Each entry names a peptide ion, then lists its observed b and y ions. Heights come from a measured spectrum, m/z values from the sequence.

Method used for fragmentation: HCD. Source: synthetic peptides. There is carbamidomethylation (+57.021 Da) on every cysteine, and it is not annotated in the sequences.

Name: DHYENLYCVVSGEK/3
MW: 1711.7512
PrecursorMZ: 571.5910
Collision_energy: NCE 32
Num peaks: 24
147.1128 10 y1
253.0931 16 b2
260.1423 1 y5^2
276.1554 4 y2
309.6765 1 y6^2
330.1246 1 b5^2
333.1768 15 y3
386.6667 2 b6^2
389.6918 5 y7^2
416.1565 14 b3
420.2089 49 y4
468.1983 2 b7^2
471.2235 1 y8^2
519.2773 64 y5
545.1990 13 b4
548.2136 1 b8^2
618.3457 50 y6
659.2420 62 b5
772.3260 100 b6
778.3763 87 y7
935.3893 16 b7
941.4397 10 y8
1095.4200 4 b8
1194.4884 1 b9

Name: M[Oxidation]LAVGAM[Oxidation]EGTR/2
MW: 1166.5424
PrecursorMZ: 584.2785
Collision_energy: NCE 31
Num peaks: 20
175.1190 4 y1
261.1267 89 b2
276.1666 1 y2
305.1367 1 y5^2
332.1638 87 b3
333.1881 7 y3
369.1660 2 y7^2
418.7002 3 y8^2
431.2323 8 b4
454.2187 1 y9^2
462.2307 4 y4
488.2537 1 b5
510.7608 1 y10^2
559.2908 1 b6
609.2661 8 y5
680.3032 11 y6
737.3246 100 y7
836.3931 68 y8
907.4302 68 y9
1020.5143 6 y10

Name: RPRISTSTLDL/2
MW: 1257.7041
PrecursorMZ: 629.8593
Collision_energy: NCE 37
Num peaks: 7
132.1019 7 y1
247.1288 12 y2
254.1611 5 b2
450.2565 10 b8^2
506.7986 11 b9^2
564.3120 100 b10^2
1102.6102 7 y10

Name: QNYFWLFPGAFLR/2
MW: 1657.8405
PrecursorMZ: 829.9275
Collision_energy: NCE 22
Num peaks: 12
175.1190 8 y1
243.1088 23 b2
406.1721 26 b3
553.2405 18 b4
660.3828 96 y6
739.3198 9 b5
807.4512 100 y7
852.4039 8 b6
920.5353 59 y8
1106.6145 52 y9
1253.6830 38 y10
1416.7463 9 y11

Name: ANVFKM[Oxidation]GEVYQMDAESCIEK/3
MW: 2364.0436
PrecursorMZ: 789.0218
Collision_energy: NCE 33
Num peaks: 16
147.1128 32 y1
186.0873 94 b2
276.1554 10 y2
285.1557 50 b3
389.2395 23 y3
432.2242 8 b4
549.2701 25 y4
636.3021 62 y5
765.3418 45 b13^2
765.3447 45 y6
836.3818 63 y7
893.4186 41 b8
951.4088 100 y8
992.4870 70 b9
1082.4492 81 y9
1210.5078 13 y10

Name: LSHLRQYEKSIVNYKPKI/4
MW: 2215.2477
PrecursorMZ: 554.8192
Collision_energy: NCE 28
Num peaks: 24
132.1019 29 y1
201.1234 18 b2
304.1874 5 b5^2
324.7076 4 y5^2
338.1823 9 b3
357.2496 20 y3
431.2633 9 y7^2
449.7483 5 b7^2
485.3446 7 y4
485.6087 7 b12^3
514.2696 15 b8^2
578.3171 13 b9^2
589.3369 14 y14^3
621.8331 13 b10^2
627.0315 21 y15^3
648.4079 8 y5
672.7178 37 y16^3
678.3751 7 b11^2
695.7250 38 b17^3
701.7285 100 y17^3
727.9094 6 b12^2
762.4509 18 y6
861.5193 8 y7
930.5099 12 b15^2